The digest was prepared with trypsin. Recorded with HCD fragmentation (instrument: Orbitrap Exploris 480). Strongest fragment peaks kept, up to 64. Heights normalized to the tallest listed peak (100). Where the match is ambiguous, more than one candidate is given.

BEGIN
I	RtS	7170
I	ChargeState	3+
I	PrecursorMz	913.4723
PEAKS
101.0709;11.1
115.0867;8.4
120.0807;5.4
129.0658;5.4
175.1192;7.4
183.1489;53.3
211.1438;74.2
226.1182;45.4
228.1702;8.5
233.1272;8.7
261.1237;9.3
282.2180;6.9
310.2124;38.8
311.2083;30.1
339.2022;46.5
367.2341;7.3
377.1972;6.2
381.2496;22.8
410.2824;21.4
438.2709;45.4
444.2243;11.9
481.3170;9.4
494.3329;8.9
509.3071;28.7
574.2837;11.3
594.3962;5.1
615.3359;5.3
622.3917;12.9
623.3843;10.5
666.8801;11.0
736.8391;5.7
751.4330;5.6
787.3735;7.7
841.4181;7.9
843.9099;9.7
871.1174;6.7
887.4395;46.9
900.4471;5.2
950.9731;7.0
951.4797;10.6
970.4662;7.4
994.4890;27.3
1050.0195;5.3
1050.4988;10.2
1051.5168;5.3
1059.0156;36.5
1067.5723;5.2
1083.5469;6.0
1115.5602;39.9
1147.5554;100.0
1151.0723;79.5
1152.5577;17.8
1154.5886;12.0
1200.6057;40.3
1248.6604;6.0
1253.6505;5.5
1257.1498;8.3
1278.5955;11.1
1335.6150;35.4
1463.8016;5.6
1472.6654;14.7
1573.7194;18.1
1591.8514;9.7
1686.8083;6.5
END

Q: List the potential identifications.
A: {"GAPLVALESTIITHGMPYPGNIEMAR": 0.99}

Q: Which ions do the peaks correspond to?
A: 101.0709 is a2+, 129.0658 is b2+, 175.1192 is y1+, 183.1489 is PL-CO internal, 211.1438 is PL internal, 226.1182 is b3+, 233.1272 is PY-CO internal, 261.1237 is PY internal, 310.2124 is PLV internal, 311.2083 is a4+, 339.2022 is b4+, 377.1972 is y3+, 381.2496 is APLV internal, 438.2709 is b5+, 444.2243 is y8++, 494.3329 is PLVAL internal, 509.3071 is b6+, 574.2837 is y10++, 594.3962 is a7+, 622.3917 is b7+, 736.8391 is y13++, 751.4330 is b8+, 787.3735 is y14++, 843.9099 is y15++, 887.4395 is y8+, 900.4471 is y16++, 950.9731 is y17++, 951.4797 is y17++ 13C, 994.4890 is y18++, 1050.4988 is y9+, 1059.0156 is y19++, 1115.5602 is y20++, 1147.5554 is y10+, 1151.0723 is y21++, 1200.6057 is y22++, 1257.1498 is y23++, 1278.5955 is y11+, 1335.6150 is y12+, 1472.6654 is y13+, 1573.7194 is y14+, 1591.8514 is b16+, 1686.8083 is y15+

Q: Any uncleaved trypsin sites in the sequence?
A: No, none.

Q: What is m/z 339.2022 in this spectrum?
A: mz=339.2022; ion=b4+; description=the first 4 residues (GAPL), charge 1+

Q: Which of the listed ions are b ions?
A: b2, b3, b4, b5, b6, b7, b8 and b16.